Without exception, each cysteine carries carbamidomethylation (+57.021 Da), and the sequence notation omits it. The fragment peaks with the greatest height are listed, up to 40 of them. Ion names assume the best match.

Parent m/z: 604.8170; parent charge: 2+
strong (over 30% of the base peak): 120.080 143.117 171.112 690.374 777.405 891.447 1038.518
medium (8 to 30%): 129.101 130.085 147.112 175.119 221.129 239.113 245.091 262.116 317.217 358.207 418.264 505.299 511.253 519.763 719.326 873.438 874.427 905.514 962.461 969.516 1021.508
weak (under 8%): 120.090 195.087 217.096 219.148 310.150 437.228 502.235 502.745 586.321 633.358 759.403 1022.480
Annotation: 120.080 (immonium F), 129.101 (y1-H2O), 130.085 (y1-NH3), 143.117 (a2), 147.112 (y1), 171.112 (b2), 262.116 (int(FN)), 317.217 (y3), 418.264 (y4), 437.228 (y9-H2O²⁺), 505.299 (y5), 511.253 (y10-NH3²⁺), 519.763 (y10²⁺), 633.358 (y6), 690.374 (y7), 759.403 (y8-H2O), 777.405 (y8), 873.438 (y9-H2O), 874.427 (y9-NH3), 891.447 (y9), 1038.518 (y10)
Peptide call: AVFNSGQSTGLK - very high, 99%
Molecular formula: C52H85N15O18
Theoretical neutral mass: 1207.6197 Da
Error: -0.2 ppm
Cleavages seen: 9 of 11
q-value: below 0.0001
Protein: Pre-mRNA-splicing factor CWC25 homolog (mog-3, G5EBT5)
Location: 56-67
Organism: Caenorhabditis elegans
Observed mass: 1207.619 Da
Order taken from the database: A1-V2, G10-L11

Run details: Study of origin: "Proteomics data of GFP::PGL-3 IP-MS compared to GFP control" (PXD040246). Source species: Caenorhabditis elegans. Conditions of this sample: material: embryos; treatment: heat stress (26 °C); extract: GFP-Trap immunoprecipitation. The peptides come from proteins digested with trypsin. Spectra were acquired by HCD fragmentation; the instrument was Orbitrap Exploris 480.